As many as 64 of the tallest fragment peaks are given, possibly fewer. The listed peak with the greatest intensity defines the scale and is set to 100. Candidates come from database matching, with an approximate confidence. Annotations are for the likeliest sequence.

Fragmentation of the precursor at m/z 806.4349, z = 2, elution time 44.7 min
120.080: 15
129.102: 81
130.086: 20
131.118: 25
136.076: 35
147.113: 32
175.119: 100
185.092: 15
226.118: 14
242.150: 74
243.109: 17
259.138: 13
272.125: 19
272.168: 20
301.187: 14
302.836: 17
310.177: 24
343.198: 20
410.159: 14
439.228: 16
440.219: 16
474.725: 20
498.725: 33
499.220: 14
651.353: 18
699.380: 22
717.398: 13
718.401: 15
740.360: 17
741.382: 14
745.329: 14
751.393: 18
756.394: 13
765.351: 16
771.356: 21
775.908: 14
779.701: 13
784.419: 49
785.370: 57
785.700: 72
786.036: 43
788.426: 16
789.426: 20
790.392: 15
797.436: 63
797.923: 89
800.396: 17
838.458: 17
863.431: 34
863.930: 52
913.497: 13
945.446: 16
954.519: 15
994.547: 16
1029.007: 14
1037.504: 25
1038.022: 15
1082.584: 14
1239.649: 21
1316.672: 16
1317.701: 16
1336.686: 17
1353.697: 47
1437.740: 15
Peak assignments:
mz,ion
175.119,y(1)
797.923,prec-NH3++
242.150,b(2)
797.436,prec-H2O++
1353.697,y(12)-NH3
136.076,Imm-Y
699.380,y(5)
1239.649,y(11)-NH3
838.458,y(6)-NH3
740.360,b(8)-NH3
1336.686,b(12)
439.228,y(3)
994.547,y(8)-NH3
1437.740,b(13)
120.080,Imm-F
741.382,y(13)-NH3++
259.138,y(2)-NH3
Ranking:
* IQNGTSGVRFIYTR (prob. 90%)
Bonds covered: 5 of 13
Protein: Heterogeneous nuclear ribonucleoprotein H2 (Hnrnph2, P70333)
Residues: 36-49
Neutral mass: 1610.855 Da

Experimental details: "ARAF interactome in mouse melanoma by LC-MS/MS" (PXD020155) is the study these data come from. Sampled organism(s): Mus musculus. Sample conditions: strain: NRAS-mutated mouse melanoma cells; material: cultured melanoma cells; medium: HAM F-12 with 10% fetal bovine serum; extract: anti-ARAF immunoprecipitation, on-bead tryptic digest. The digesting enzyme was trypsin. Instrument used: Q Exactive HF-X. Fragmentation used: HCD.